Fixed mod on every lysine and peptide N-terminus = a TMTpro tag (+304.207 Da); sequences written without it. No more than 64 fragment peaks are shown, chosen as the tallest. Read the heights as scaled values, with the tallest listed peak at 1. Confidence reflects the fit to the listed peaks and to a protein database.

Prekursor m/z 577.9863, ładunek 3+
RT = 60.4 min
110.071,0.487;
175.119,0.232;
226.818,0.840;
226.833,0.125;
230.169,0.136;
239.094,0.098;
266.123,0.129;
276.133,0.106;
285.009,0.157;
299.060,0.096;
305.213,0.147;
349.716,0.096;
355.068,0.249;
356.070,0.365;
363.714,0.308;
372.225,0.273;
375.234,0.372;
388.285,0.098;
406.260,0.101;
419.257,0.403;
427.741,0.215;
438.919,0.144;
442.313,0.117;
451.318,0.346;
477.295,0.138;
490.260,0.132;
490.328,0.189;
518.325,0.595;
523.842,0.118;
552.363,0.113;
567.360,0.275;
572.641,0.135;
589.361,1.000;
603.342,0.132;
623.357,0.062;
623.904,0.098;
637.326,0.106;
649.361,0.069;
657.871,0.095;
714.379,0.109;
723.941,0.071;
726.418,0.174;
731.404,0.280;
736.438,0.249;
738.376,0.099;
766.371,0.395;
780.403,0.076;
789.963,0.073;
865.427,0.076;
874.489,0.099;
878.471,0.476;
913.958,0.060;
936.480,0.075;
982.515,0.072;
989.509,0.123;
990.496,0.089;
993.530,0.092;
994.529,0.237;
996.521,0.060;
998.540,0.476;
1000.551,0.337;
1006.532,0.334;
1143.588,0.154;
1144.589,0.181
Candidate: NVAHQFQLDSLR (very high)
Calculated monoisotopic mass: 1730.9389 Da; Share of listed intensity explained: 47%; Bond coverage: 10 of 11; Precursor neutral mass: 1730.937 Da; Order not fixed by the main ion series: S10-L11
Fragment annotation:
m/z 175.12: y1
m/z 375.23: y3
m/z 490.26: y4
m/z 603.34: y5
m/z 731.40: y6
m/z 878.47: y7
m/z 1006.53: y8
m/z 1143.59: y9
m/z 419.26: b1
m/z 518.33: b2
m/z 589.36: b3
m/z 726.42: b4
m/z 363.71: b4++
m/z 427.74: b5++
m/z 714.38: y6-NH3
m/z 989.51: y8-NH3
m/z 490.33: a2
m/z 266.12: internal HQ
m/z 276.13: internal QF
m/z 110.07: imm H
m/z 305.21: whole tag
m/z 1144.59: y9 isotope

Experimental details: The specimen is from Bdellovibrio bacteriovorus HD100. Conditions of this sample: strain: HD100 and K-12 MG1655; material: cell pellet; genotype: wild type; medium: Ca/HEPES buffer. Protein cleavage by trypsin. Note that the instrument was Orbitrap Fusion Lumos.